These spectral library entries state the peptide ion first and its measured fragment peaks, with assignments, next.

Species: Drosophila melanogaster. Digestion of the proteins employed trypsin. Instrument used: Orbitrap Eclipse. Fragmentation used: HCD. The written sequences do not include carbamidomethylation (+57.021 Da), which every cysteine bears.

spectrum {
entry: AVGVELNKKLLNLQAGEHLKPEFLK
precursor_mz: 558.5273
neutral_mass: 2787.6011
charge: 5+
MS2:
157.097;20% "internal VG"
171.113;24% "b_2"
173.128;6%
199.181;12% "internal LL-CO"
200.139;6% "a_3"
201.124;7%
215.139;7%
227.175;10% "internal LL"
228.134;13% "b_3"
260.197;10% "y_2"
286.140;16% "internal GVE"
374.172;7% "internal PEF"
407.266;10% "y_3"
484.321;7% "internal LNKK"
506.303;12% "y_8 2+"
597.882;9%
599.335;15% "y_10 2+"
611.859;6%
612.107;14%
612.356;7%
612.580;12%
612.831;15%
615.349;7% "y_5-H2O"
616.357;7%
616.609;12%
633.361;39% "y_5"
634.853;57% "y_11 2+"
641.374;8%
648.111;7%
651.127;8%
651.374;13%
655.381;55%
655.632;100%
667.390;6%
675.907;7%
680.148;8%
680.398;10%
680.649;9%
689.876;11% "y_12-H2O 2+"
690.371;30% "y_12-NH3 2+"
698.883;22% "y_12 2+"
702.752;6% "y_18 3+"
735.088;6%
740.767;12% "y_19 3+"
755.424;19% "y_13 2+"
761.454;22% "y_6"
772.783;6%
778.459;17% "y_20 3+"
787.444;8%
812.445;21% "y_14 2+"
815.468;11%
815.804;23%
821.475;31% "y_21 3+"
824.803;6%
868.987;10% "y_15 2+"
872.989;6%
873.496;11%
874.538;15% "y_7"
882.539;6%
925.529;10% "y_16 2+"
989.576;7% "y_17 2+"
990.078;11% "y_17 2+ isotope"
1122.592;7%
1197.661;7% "y_10"
}
How sure: 99%

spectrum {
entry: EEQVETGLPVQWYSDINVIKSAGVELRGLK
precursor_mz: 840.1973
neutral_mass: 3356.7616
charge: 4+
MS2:
159.091;30% "imm W"
169.133;28% "internal PV-CO"
183.112;8%
197.128;18% "internal PV"
213.087;7%
214.155;7%
228.134;11% "internal QV"
229.118;8% "internal VE"
231.097;9% "a_2"
241.081;21% "b_2-H2O"
258.108;9% "internal EQ"
288.119;8% "internal ETG"
325.187;46% "internal PVQ"
369.140;68% "b_3-H2O"
373.208;8%
387.151;27% "b_3"
440.213;11%
450.209;9%
468.208;20% "b_4-H2O"
486.219;9% "b_4"
511.264;8% "internal PVQW"
522.769;8%
532.750;10%
579.354;7% "y_11 2+"
586.403;11% "y_5"
681.832;19%
703.293;11%
737.310;11%
742.450;12% "y_14 2+"
753.414;14%
753.746;29%
755.319;11% "b_7-H2O"
773.330;13% "b_7"
786.330;24%
798.993;18% "y_15 2+"
804.340;17%
818.440;9%
819.117;12%
824.791;48% "y_22 3+"
856.506;13% "y_16 2+"
868.406;15% "b_8-H2O"
871.535;22% "y_8"
886.414;30% "b_8"
899.414;21%
900.022;66% "y_17 2+"
917.424;12%
942.572;12% "y_9"
973.042;7% "y_18-NH3 2+"
981.553;92% "y_18 2+"
1029.604;41% "y_10"
1044.531;61%
1064.495;15%
1066.087;15% "y_19-NH3 2+"
1074.593;100% "y_19 2+"
1130.112;38% "y_20-NH3 2+"
1135.589;12%
1138.622;56% "y_20 2+"
1157.699;28% "y_11"
1188.156;16% "y_21 2+"
1214.637;14%
1228.173;9% "y_22-NH3 2+"
1236.683;64% "y_22 2+"
1270.783;21% "y_12"
1483.894;9% "y_14"
}
How sure: 99%

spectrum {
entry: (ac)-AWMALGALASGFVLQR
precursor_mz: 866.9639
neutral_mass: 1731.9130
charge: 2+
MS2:
143.118;3%
147.112;2%
148.083;2%
153.055;2%
155.070;3%
159.092;11% "imm W"
163.662;3%
170.241;2%
171.138;100%
175.096;3%
175.118;4% "y_1"
177.112;12%
183.149;3%
186.088;2%
186.133;2%
187.086;5%
199.217;7%
200.139;3%
213.159;3% "internal VL"
228.134;10%
240.135;3%
258.145;3%
271.175;3%
292.128;4% "internal SGF"
299.172;9%
300.135;33% "b_2"
313.185;3% "internal ALGA"
338.151;3%
371.228;4%
396.224;4%
403.180;6% "a_3"
410.238;4%
416.261;7% "y_3"
419.229;3%
431.174;40% "b_3"
502.212;43% "b_4"
515.328;3% "y_4"
615.294;13% "b_5"
672.317;19% "b_6"
719.419;12% "y_6"
743.355;9% "b_7"
806.450;26% "y_7"
826.423;4%
856.428;4%
877.487;33% "y_8"
990.571;18% "y_9"
1061.613;8% "y_10"
1101.627;4%
1118.629;43% "y_11"
1231.713;12% "y_12"
1302.752;9% "y_13"
1419.463;3%
1434.853;4%
}
How sure: 99%